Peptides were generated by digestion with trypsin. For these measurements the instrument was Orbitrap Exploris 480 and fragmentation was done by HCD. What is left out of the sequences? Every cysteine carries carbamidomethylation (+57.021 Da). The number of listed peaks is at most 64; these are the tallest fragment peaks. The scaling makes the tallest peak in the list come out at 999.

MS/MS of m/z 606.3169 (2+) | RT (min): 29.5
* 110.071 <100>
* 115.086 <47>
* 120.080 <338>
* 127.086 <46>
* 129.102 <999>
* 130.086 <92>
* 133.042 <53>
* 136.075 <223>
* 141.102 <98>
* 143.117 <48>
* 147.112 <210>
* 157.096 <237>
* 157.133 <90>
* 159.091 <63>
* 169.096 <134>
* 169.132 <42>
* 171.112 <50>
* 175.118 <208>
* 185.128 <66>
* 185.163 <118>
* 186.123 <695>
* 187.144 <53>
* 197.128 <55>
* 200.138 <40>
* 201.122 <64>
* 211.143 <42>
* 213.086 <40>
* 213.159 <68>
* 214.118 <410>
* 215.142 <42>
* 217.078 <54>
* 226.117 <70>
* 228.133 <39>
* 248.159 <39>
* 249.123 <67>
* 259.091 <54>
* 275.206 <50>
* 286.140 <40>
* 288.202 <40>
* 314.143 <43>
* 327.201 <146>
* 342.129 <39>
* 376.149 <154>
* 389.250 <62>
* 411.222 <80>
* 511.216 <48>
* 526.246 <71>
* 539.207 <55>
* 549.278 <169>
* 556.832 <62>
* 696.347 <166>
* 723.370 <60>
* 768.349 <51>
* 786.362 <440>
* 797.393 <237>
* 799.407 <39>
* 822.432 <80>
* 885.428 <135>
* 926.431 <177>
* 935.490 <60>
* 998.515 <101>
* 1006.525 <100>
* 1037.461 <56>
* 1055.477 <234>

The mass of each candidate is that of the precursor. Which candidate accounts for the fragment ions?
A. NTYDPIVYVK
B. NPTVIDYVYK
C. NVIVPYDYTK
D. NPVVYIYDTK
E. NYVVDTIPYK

Answer: C (NVIVPYDYTK). Matches (b and y ions) = 1 for A, 1 for B, 9 for C, 3 for D and 1 for E.

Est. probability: 99%
Explained peaks: 129.102: y1-H2O | 130.086: y1-NH3 | 136.075: imm. Y | 147.112: y1 | 186.123: a2 | 214.118: b2 | 248.159: y2 | 327.201: b3 | 376.149: internal PYD | 411.222: y3 | 526.246: y4 | 539.207: internal PYDY | 768.349: y6-H2O | 786.362: y6 | 885.428: y7 | 998.515: y8